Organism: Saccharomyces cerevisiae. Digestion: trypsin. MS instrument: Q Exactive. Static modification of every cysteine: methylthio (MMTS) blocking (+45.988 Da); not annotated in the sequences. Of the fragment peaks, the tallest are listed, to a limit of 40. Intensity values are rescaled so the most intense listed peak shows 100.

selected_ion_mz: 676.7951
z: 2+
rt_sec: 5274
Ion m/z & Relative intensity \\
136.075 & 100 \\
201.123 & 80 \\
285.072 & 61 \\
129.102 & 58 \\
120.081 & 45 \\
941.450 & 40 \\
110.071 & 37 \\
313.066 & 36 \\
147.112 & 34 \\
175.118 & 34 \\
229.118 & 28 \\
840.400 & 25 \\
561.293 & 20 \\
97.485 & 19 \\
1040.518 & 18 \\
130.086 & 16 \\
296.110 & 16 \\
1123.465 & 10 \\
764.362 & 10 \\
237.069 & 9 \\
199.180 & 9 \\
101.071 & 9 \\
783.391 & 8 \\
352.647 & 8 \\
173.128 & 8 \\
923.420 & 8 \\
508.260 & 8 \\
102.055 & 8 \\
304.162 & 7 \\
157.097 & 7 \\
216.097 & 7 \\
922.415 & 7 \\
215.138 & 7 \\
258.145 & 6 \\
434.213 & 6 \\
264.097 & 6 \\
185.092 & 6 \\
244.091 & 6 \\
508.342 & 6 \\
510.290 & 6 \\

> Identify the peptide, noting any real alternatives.
YCVTGSADYSIK
Estimated probability: 99%
Competing matches: none close

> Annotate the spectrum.
147.112 is y1 | 510.290 is y4 | 783.391 is y7 | 840.400 is y8 | 941.450 is y9 | 1040.518 is y10 | 313.066 is b2 | 129.102 is y1-H2O | 130.086 is y1-NH3 | 285.072 is a2 | 173.128 is internal VT-CO | 201.123 is internal VT | 216.097 is internal GSA | 258.145 is internal VTG | 136.075 is imm. Y

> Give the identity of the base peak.
The ion at m/z 136.075 is imm. Y, corresponding to the immonium ion of tyrosine.

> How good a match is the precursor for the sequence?
With a calculated m/z of 676.7967, the error comes to -2.3 ppm.

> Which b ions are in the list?
b2.

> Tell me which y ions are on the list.
y1, y4, y7, y8, y9 and y10.